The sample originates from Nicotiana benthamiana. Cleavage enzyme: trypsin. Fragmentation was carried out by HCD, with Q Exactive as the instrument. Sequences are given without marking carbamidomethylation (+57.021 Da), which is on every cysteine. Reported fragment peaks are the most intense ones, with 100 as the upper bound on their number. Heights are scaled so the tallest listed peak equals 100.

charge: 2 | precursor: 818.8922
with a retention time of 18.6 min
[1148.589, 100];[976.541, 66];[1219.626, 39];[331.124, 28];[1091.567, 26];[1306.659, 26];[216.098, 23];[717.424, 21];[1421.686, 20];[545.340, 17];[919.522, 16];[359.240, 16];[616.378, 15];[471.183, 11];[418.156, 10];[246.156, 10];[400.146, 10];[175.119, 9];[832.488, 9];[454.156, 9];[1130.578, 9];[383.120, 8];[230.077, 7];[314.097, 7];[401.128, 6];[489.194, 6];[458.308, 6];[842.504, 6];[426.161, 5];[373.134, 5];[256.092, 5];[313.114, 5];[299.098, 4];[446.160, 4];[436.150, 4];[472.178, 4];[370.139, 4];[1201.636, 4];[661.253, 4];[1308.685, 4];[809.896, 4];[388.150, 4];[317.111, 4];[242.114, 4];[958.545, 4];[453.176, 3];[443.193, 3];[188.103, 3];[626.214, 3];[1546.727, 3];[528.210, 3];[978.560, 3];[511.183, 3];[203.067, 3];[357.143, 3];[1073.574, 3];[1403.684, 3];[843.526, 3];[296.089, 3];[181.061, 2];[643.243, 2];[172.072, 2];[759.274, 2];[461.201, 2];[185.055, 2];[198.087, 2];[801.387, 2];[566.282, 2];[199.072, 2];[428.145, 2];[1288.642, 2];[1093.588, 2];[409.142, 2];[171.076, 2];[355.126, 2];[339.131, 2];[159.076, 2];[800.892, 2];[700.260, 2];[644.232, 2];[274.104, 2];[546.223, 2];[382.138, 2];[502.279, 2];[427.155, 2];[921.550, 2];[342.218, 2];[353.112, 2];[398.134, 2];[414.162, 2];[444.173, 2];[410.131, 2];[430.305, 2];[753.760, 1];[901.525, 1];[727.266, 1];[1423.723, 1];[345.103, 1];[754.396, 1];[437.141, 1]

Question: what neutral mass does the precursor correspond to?
Multiplying (m/z − 1.00728) by 2 gives a neutral mass of 1635.770 Da.

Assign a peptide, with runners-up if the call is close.
TNDSAGDGTTTASVLAR
Match confidence: 99%

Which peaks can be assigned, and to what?
- 159.076: internal SA
- 175.119: y1
- 185.055: internal DS-H2O
- 188.103: a2
- 198.087: b2-H2O
- 199.072: b2-NH3
- 203.067: internal DS
- 216.098: b2
- 230.077: internal ND
- 246.156: y2
- 256.092: internal DSA-H2O
- 274.104: internal DSA
- 299.098: internal NDS-H2O
- 313.114: b3-H2O
- 314.097: b3-NH3
- 317.111: internal NDS
- 331.124: b3
- 359.240: y3
- 400.146: b4-H2O
- 401.128: b4-NH3
- 418.156: b4
- 458.308: y4
- 461.201: a5
- 471.183: b5-H2O
- 489.194: b5
- 545.340: y5
- 566.282: y12-NH3++
- 616.378: y6
- 717.424: y7
- 919.522: y9
- 976.541: y10
- 1091.567: y11
- 1130.578: y12-H2O
- 1148.589: y12
- 1219.626: y13
- 1288.642: y14-H2O
- 1306.659: y14
- 1403.684: y15-H2O
- 1421.686: y15